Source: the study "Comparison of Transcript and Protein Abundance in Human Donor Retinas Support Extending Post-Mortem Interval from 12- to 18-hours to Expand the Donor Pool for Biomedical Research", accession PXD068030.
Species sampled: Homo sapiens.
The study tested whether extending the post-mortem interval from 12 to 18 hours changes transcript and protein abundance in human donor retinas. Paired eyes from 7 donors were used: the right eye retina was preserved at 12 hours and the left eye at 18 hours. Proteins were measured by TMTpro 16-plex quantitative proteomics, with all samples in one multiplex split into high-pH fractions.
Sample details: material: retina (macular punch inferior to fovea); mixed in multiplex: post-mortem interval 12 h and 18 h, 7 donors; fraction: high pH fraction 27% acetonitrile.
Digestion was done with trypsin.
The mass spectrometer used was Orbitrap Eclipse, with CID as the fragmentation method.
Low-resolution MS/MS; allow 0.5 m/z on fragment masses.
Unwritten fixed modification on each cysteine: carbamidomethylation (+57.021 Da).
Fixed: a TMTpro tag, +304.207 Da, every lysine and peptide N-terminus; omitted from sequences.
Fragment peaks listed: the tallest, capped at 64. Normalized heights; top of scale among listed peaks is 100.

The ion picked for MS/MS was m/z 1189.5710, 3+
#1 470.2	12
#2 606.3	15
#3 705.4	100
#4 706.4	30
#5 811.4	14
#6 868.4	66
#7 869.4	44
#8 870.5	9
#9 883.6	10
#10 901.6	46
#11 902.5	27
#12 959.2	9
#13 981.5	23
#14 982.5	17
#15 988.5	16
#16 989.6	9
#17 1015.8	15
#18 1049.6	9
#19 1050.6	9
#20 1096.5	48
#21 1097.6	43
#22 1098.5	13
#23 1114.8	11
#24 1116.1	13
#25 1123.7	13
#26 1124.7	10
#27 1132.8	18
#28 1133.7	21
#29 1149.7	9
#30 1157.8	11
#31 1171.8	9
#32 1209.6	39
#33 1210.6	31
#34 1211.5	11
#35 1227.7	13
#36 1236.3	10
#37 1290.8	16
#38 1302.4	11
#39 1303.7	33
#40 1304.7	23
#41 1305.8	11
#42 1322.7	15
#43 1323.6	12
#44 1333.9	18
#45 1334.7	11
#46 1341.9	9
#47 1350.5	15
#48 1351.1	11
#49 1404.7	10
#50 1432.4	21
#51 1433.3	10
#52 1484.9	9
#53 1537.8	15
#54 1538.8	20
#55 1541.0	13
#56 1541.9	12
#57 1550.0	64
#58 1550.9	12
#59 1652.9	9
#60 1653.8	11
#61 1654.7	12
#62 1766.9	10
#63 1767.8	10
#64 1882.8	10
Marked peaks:
b4+	705.4
y7+	868.4
y9+	1096.5
b6+ or y15++	901.6
y7+ 13C	869.4
y10+	1209.6
b9+	1303.7
y10+ 13C	1210.6
b4+ 13C	706.4
y8+	981.5
y22++	1333.9
y19++	1132.8
y8+ 13C	982.5
b7+	988.5
y17++	1015.8
b3+	606.3
y11+	1322.7
b21++	1350.5
b11+	1537.8
y6+	811.4
y11+ 13C	1323.6
y3+	470.2
b19++	1236.3
b6-H2O+ or b13++	883.6
b7+ 13C	989.6
b16++	1049.6
Sequence: ATEVPVSWESFNNGDCFILDLGNNIHQW
P(correct): 90%
Could also be: -
Mods: only the fixed ones
Elemental formula: C154[13C]7H233N39[15N]2O49S
Calculated monoisotopic mass: 3565.6897 Da
Precursor mass error: +0.4 ppm
Matched intensity: 55%
Backbone bonds with an ion: 14 of 27
Source protein: Gelsolin (GSN, P06396)
Location: 200-227
Organism: Homo sapiens
Measured neutral mass: 3565.691 Da
Termini: one end was not made by the enzyme